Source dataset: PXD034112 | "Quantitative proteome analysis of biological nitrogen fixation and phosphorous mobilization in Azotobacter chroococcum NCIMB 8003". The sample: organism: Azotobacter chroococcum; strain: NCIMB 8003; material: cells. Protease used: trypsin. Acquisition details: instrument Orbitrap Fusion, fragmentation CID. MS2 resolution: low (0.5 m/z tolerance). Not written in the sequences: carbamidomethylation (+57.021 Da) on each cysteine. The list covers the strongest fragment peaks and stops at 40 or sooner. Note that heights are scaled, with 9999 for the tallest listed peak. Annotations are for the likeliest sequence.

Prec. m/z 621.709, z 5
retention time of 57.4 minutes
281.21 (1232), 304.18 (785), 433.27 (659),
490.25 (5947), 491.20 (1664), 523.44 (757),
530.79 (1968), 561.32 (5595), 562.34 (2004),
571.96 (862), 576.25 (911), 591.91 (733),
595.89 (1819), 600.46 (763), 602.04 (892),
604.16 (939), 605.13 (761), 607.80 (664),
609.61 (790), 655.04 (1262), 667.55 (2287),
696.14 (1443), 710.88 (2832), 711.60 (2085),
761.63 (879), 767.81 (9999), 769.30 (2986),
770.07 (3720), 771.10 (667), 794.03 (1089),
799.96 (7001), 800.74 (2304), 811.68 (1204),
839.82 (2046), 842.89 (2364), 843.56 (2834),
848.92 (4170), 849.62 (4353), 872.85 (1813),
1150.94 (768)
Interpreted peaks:
- 304.18: y2
- 433.27: y3
- 490.25: y4
- 561.32: y5
- 281.21: y5^2+
- 667.55: y12^2+
- 710.88: y13^2+
- 655.04: y17^3+
- 571.96: b10^2+
- 696.14: b12^2+
- 769.30: b13^2+
- 842.89: b14^2+
- 1150.94: b20^2+
- 767.81: b20^3+
- 799.96: b21^3+
- 848.92: b22^3+ or y15-H2O^2+
- 491.20: y4 13C
- 562.34: y5 13C
Top hit: IAETEKYAHVTFFFSGGREEPFAGEER, 0.90
Explained intensity: 61%; Cleavages seen: 11 of 26; Measured neutral mass: 3103.509 Da; Residues whose order the peaks leave open: I1-V10, T11-F12, G16-E20, E26-R27